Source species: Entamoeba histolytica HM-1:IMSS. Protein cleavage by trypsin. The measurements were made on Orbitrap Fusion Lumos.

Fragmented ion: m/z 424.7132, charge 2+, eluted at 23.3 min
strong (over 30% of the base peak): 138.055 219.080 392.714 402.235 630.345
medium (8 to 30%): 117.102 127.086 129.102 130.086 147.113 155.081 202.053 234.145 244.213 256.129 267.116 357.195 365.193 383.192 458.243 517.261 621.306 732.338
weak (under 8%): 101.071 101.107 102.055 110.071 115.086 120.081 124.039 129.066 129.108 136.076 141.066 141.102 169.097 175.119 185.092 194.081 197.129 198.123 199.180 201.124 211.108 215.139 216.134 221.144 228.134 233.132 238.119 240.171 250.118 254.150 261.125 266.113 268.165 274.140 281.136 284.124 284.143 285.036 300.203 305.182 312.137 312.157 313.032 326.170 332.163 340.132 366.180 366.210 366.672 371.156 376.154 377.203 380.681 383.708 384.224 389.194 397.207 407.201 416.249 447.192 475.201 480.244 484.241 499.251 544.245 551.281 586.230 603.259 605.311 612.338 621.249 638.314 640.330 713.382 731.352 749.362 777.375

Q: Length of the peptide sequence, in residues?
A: 8 residues.

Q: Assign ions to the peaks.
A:
y1 +K 147.113
y2 +S 234.145
y3 +A 305.182
y4 +P 402.235
y5 +D 517.261
y6 +L 630.345
y7 +M(ox) 777.375
y7^2 389.194
b2 +AM(ox) 219.080
b3 +L 332.163
b4 +D 447.192
b5 +P 544.245
y1-18 129.102
y1-17 130.086
y2-18 216.134
y4-18 384.224
y5-18 499.251
y6-18 612.338
y7-64 713.382
y7-64^2 357.195
y7-17^2 380.681
b2-64 155.081
b3-64 268.165
b4-64 383.192
b5-64 480.244
b6-64 551.281
b7-64 638.314
precursor-64^2 392.714
int(PAS-18) 238.119
int(PAS) 256.129
int(DPA) 284.124
int(LDP) 326.170
int(DPAS) 371.156
int(M(ox)LD) 376.154
int(LDPA) 397.207
imm. K 101.107

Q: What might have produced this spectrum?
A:
#1 AM(ox)LDPASK, 0.99

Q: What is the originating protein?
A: Myosin heavy chain (EHI_110180, C4LU72), residues 179 to 186.

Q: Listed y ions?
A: y1, y2, y3, y4, y5, y6 and y7.

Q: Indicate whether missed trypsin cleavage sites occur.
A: None.

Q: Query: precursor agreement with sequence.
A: Calculated m/z: 424.7128; error: +1.1 ppm.